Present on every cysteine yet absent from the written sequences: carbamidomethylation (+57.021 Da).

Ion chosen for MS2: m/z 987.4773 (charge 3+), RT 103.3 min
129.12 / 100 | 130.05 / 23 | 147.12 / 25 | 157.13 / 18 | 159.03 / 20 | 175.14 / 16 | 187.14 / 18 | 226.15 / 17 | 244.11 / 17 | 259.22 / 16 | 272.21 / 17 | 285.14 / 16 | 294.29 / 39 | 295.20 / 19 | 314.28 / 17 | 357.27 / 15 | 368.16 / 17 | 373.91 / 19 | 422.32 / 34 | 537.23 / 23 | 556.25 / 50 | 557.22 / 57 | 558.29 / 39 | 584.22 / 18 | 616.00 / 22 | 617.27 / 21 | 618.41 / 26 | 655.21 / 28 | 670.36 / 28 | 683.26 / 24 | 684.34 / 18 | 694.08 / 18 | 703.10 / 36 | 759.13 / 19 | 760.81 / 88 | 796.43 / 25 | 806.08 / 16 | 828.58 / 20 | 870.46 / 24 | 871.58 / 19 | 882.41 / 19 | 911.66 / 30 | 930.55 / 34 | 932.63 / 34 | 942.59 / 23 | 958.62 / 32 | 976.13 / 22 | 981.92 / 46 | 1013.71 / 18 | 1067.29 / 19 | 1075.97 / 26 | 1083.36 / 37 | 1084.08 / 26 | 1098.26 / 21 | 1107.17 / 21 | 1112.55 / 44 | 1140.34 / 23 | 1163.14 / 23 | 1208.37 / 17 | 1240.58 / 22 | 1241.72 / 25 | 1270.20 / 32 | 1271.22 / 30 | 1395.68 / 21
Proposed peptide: ATSGDNHLGGDDWDDRIVTWLVDKFK 90%
Modified residues: none | Molecular formula: C131H194N36O43 | Error: +0.0 ppm | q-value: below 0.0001 | Protein's organism: Mycolicibacterium smegmatis | Order not fixed by the main ion series: A1-T2, S3-N6, G9-D15, R16-T19, W20-L21
What each peak is: 129.12 -> y1-H2O+, 147.12 -> y1+, 159.03 -> immonium W, 294.29 -> y2+, 422.32 -> y3+, 537.23 -> y4+, 618.41 -> y5-H2O+, 683.26 -> b7+, 703.10 -> y11++, 796.43 -> b8+, 806.08 -> y20+++, 882.41 -> y22+++ or a10+, 930.55 -> y24+++, 981.92 -> p-H2O+++, 1013.71 -> b19++, 1083.36 -> y18++, 1163.14 -> b21++, 1208.37 -> y20++, 1270.20 -> b23++

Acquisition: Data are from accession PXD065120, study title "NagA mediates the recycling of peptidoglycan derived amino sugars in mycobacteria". Sampled organism(s): Mycolicibacterium smegmatis. Sample details: material: whole cells; medium: Middlebrook 7H9; time: mid-exponential phase (OD600 0.8); genotype: nagA deletion mutant. Digested with trypsin. Tandem mass spectra were obtained on Orbitrap Fusion. The fragment scans are low resolution (about ±0.5 m/z).